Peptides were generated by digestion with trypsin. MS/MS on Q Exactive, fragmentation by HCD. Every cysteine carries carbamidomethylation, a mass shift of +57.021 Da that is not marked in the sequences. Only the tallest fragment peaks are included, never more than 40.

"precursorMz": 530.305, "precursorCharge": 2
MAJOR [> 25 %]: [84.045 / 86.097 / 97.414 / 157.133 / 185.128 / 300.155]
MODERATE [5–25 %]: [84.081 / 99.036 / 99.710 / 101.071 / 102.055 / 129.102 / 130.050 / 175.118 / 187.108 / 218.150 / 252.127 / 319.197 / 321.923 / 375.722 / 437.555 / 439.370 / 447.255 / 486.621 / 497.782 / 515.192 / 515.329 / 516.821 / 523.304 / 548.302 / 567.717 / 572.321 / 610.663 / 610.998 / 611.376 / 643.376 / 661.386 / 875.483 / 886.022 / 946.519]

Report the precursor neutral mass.
1058.595 Da [(m/z − 1.00728) × 2].

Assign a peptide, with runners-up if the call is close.
LADVLTGATAK, 99%

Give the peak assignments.
mz,ion
218.150,y2
319.197,y3
447.255,y5
548.302,y6
661.386,y7
875.483,y9
946.519,y10
185.128,b2
300.155,b3
129.102,y1-18
643.376,y7-18
157.133,a2
84.081,Imm-K-17
86.097,Imm-L/I